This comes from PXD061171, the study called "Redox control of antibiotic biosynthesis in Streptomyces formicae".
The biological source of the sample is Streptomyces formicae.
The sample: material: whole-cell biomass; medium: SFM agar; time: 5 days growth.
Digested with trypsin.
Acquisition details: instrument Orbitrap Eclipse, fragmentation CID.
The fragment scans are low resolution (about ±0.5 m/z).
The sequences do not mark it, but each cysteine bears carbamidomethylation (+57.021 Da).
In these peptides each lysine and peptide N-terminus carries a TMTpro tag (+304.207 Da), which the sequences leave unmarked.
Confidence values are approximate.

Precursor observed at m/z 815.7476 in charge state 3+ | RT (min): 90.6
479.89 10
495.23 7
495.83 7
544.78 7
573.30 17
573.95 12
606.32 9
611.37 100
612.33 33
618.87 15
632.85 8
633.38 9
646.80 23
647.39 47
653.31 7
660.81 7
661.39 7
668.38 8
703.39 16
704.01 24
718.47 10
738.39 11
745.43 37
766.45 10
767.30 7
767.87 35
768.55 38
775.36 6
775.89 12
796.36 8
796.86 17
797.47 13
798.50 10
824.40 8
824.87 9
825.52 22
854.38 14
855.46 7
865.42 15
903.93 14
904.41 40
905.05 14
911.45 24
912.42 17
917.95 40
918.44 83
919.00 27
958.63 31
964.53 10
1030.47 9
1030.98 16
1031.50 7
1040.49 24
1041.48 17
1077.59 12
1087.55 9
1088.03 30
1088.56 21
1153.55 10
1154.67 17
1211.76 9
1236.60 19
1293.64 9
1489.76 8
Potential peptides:
1) HLDDFGVGFIEGGWPGANPR (prob. 99%)
Monoisotopic mass: 2444.2198 Da
Mass error: +0.5 ppm
Share of listed intensity explained: 46%
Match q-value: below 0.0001
From protein: Citramalate synthase (KY5_5702, A0A291QG03)
Residues: 40-59
Organism: Streptomyces formicae
Measured neutral mass: 2444.221 Da
Stretches of unproven order: H1-G6, P15-A17, P19-R20
Marked peaks:
479.89 10 none
495.23 7 b6++
495.83 7 none
544.78 7 b7++
573.30 17 b8++
573.95 12 none
606.32 9 none
611.37 100 y6
612.33 33 y6 13C
618.87 15 none
632.85 8 none
633.38 9 none
646.80 23 b9++
647.39 47 none
653.31 7 none
660.81 7 none
661.39 7 none
668.38 8 none
703.39 16 b10++
704.01 24 none
718.47 10 none
738.39 11 none
745.43 37 none
766.45 10 none
767.30 7 none
767.87 35 b11++
768.55 38 none
775.36 6 none
775.89 12 none
796.36 8 none
796.86 17 b12++
797.47 13 y7
798.50 10 none
824.40 8 none
824.87 9 b13++
825.52 22 none
854.38 14 y8
855.46 7 y8 13C
865.42 15 none
903.93 14 none
904.41 40 none
905.05 14 none
911.45 24 y9
912.42 17 y9 13C
917.95 40 none
918.44 83 b14++
919.00 27 none
958.63 31 none
964.53 10 none
1030.47 9 none
1030.98 16 b17++
1031.50 7 none
1040.49 24 y10
1041.48 17 y10 13C
1077.59 12 none
1087.55 9 none
1088.03 30 b18++
1088.56 21 b7
1153.55 10 y11
1154.67 17 none
1211.76 9 none
1236.60 19 none
1293.64 9 none
1489.76 8 none